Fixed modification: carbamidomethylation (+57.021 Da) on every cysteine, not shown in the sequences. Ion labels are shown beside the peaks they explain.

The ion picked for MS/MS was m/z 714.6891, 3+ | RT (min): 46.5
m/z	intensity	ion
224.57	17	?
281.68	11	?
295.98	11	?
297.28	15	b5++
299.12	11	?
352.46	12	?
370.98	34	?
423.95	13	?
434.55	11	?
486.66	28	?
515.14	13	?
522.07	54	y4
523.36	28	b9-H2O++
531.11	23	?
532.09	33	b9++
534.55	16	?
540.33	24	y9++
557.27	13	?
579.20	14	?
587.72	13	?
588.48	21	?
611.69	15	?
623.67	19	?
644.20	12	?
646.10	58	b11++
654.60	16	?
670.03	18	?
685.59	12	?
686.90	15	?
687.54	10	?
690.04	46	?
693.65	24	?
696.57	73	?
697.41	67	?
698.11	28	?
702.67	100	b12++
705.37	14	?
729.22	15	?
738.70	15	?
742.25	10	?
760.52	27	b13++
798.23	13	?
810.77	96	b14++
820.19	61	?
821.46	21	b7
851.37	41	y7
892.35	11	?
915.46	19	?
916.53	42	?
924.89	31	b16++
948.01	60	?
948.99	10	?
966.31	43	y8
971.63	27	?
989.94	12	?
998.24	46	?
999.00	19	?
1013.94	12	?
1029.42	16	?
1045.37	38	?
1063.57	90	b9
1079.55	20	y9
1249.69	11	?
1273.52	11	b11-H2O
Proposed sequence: EYGRSDIEILDLDTPMFK
Probability correct: 0.99
Calculated mass: 2141.0351 Da | Mass error: +4.9 ppm | Explained intensity: 39% | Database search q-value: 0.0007 | Order not fixed by the main ion series: E1-S5, D6-I7, E8-I9, P15-M16, F17-K18

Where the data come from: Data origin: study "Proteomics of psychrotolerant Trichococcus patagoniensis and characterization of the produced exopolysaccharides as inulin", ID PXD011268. Source species: Trichococcus patagoniensis. Experimental condition: strain: DSM 18806T; material: cells; treatment: growth at 30 °C; extract: French press lysate, in-gel tryptic digest; fraction: gel slice b. Proteins were digested with trypsin. Setup: LTQ Orbitrap, CID. The fragment scans are low resolution (about ±0.5 m/z).